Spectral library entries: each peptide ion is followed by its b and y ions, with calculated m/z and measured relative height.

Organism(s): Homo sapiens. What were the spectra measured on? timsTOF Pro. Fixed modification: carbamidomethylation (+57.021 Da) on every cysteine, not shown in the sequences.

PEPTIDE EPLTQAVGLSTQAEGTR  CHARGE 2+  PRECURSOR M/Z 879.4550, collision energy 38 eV
  (276.167,478) [y2]
  (333.188,610) [y3]
  (340.187,57) [b3]
  (441.234,384) [b4]
  (533.268,428) [y5]
  (569.293,598) [b5]
  (640.330,365) [b6]
  (661.326,314) [y6]
  (739.398,528) [b7]
  (762.374,579) [y7]
  (796.420,384) [b8]
  (849.406,1000) [y8]
  (909.504,340) [b9]
  (962.490,616) [y9]
  (1019.512,296) [y10]
  (1118.580,271) [y11]
  (1189.617,346) [y12]
  (1317.676,447) [y13]

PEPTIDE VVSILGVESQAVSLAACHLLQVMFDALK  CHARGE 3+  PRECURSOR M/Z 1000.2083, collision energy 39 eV
  (446.261,620) [y4]
  (512.344,264) [b5]
  (569.366,537) [b6]
  (668.434,992) [b7]
  (724.370,554) [y6]
  (908.976,1000) [y16²⁺]
  (958.510,74) [y17²⁺]
  (1083.604,678) [b11]
  (1101.574,645) [y20²⁺]
  (1166.095,273) [y21²⁺]
  (1244.140,281) [y23²⁺]
  (1300.682,694) [y24²⁺]

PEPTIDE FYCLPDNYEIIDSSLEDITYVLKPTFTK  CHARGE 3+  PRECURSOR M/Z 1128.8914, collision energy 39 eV
  (311.139,939) [b2]
  (471.170,545) [b3]
  (584.254,1000) [b4]
  (593.329,889) [y5]
  (796.333,849) [b6]
  (933.577,586) [y8]
  (1295.170,525) [y22²⁺]
  (1401.210,919) [y24²⁺]

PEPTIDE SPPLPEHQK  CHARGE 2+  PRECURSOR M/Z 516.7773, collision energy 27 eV
  (282.145,368) [b3]
  (412.230,216) [y3]
  (541.273,164) [y4]
  (638.326,506) [y5]
  (751.410,26) [y6]
  (758.383,290) [b7]
  (848.462,1000) [y7]
  (886.442,336) [b8]
  (945.515,170) [y8]

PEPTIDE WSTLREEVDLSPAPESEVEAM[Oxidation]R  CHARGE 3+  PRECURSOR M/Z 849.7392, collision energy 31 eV
  (393.191,503) [y3]
  (532.240,754) [y9²⁺]
  (558.770,1000) [b9²⁺]
  (615.312,677) [b10²⁺]
  (616.285,814) [y11²⁺]
  (621.302,329) [y5]
  (658.828,587) [b11²⁺]
  (716.343,258) [y13²⁺]
  (742.873,455) [b13²⁺]
  (837.377,503) [y7]
  (887.912,569) [y16²⁺]
  (899.436,287) [b16²⁺]
  (902.437,563) [b7]
  (952.433,425) [y17²⁺]
  (966.420,521) [y8]
  (1063.472,299) [y9]
  (1134.510,305) [y10]
  (1231.562,341) [y11]
  (1316.648,222) [b11]
  (1318.594,389) [y12]

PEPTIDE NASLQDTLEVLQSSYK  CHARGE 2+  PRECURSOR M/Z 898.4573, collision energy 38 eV
  (310.176,411) [y2]
  (397.208,518) [y3]
  (484.240,801) [y4]
  (514.262,1000) [b5]
  (612.299,447) [y5]
  (629.289,879) [b6]
  (725.383,532) [y6]
  (824.451,312) [y7]
  (843.421,426) [b8]
  (953.494,277) [y8]
  (972.463,496) [b9]
  (1066.578,163) [y9]
  (1167.626,433) [y10]

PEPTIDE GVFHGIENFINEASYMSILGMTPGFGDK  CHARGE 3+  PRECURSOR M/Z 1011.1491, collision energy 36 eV
  (466.230,412) [y4]
  (511.752,288) [y10²⁺]
  (557.788,712) [b10²⁺]
  (620.304,594) [y6]
  (679.330,500) [b12²⁺]
  (714.849,747) [b13²⁺]
  (721.352,247) [y7]
  (852.392,718) [y8]
  (909.413,276) [y9]
  (948.933,347) [b17²⁺]
  (959.440,306) [y18²⁺]
  (1001.484,488) [b9]
  (1005.475,1000) [b18²⁺]
  (1022.498,329) [y10]
  (1062.017,541) [b19²⁺]
  (1090.528,659) [b20²⁺]
  (1357.654,365) [b12]
  (1516.717,365) [y14]

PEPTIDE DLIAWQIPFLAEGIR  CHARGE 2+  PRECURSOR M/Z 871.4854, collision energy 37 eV
  (229.118,787) [b2]
  (342.202,471) [b3]
  (345.224,381) [y3]
  (413.239,1000) [b4]
  (545.304,374) [y5]
  (599.319,536) [b5]
  (727.377,562) [b6]
  (840.461,761) [b7]
  (902.509,503) [y8]
  (1015.594,594) [y9]
  (1143.652,432) [y10]
  (1329.731,200) [y11]
  (1400.769,252) [y12]